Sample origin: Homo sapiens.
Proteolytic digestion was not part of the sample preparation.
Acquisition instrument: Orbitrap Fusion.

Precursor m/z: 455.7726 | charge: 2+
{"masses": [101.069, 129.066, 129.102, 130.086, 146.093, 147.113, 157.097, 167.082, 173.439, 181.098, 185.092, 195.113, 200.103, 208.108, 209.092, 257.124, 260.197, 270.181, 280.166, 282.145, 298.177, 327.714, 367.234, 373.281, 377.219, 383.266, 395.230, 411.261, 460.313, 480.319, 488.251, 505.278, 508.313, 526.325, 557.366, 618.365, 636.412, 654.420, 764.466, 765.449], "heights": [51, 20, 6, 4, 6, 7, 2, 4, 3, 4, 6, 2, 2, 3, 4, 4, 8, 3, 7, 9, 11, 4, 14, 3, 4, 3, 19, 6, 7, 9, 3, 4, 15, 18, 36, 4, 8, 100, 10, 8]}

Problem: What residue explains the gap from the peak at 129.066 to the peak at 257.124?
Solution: With a residue mass of 128.059, glutamine (Q) matches the gap of 128.058.

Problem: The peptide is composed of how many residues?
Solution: A total of 9 residues.

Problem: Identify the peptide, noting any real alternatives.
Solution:
1) GAQPPSILK	99%

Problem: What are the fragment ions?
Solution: 129.066 [b2], 129.102 [y1-H2O], 130.086 [y1-NH3], 147.113 [y1], 157.097 [int. PS-CO], 167.082 [int. PS-H2O], 185.092 [int. PS], 195.113 [int. PP], 200.103 [int. AQ], 257.124 [b3], 260.197 [y2], 270.181 [y5-H2O 2+], 280.166 [int. PSI-H2O], 282.145 [int. PPS], 298.177 [int. PSI], 327.714 [y6 2+], 373.281 [y3], 395.230 [int. PPSI], 411.261 [int. PSIL], 460.313 [y4], 508.313 [int. PPSIL], 557.366 [y5], 636.412 [y6-H2O], 654.420 [y6], 764.466 [y7-H2O], 765.449 [y7-NH3]

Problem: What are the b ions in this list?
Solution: b2 and b3.